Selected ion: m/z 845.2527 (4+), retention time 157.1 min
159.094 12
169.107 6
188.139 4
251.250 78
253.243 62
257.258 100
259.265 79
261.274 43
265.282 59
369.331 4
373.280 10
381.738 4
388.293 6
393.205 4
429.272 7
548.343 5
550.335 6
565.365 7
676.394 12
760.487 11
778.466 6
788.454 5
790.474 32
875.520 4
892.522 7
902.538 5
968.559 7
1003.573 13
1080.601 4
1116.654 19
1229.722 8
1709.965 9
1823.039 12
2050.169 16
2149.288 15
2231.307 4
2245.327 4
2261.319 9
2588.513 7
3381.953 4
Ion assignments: 565.365 y2, 790.474 y4, 1709.965 y9, 1823.039 y10, 968.559 y11^2+, 2050.169 y12, 2149.288 y13, 760.487 b4, 875.520 b5, 1003.573 b6, 1116.654 b7, 1229.722 b8, 778.466 b11^2+, 2588.513 b17, 548.343 y2-NH3, 676.394 y3-NH3, 2245.327 y14-NH3
Proposed sequence: [+42.0106]-ATLK[+304.2071]DQLIVNLLK[+304.2071]EEQTPQNK[+304.2071]
ID confidence: 99%
Modified residues: acetylation on the N-terminus, a TMTpro tag on K4, a TMTpro tag on K13 and a TMTpro tag on K21
Formula: C132[13C]21H260N32[15N]6O45
Error: +1.9 ppm
Precursor neutral mass: 3376.982 Da
Order taken from the database: A1-K4, K13-T17, P18-Q19, N20-K21

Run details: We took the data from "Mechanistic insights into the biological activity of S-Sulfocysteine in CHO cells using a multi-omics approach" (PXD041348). The sample originates from Cricetulus griseus. Cell pellets lysed in RIPA, reduced/alkylated, on-bead trypsin digestion (KingFisher), TMTpro 16plex labeling, mixed, high-pH reversed-phase fractionation; nanoLC on Aurora C18 column with timsTOF Pro in DDA-PASEF positive mode. Experimental condition: run type: fraction series; strain: CHO-K1 GS; material: cells; extract: tryptic peptides, high pH reversed-phase fraction; fraction: fraction 4. Proteins were digested with trypsin. Note that the instrument was timsTOF Pro.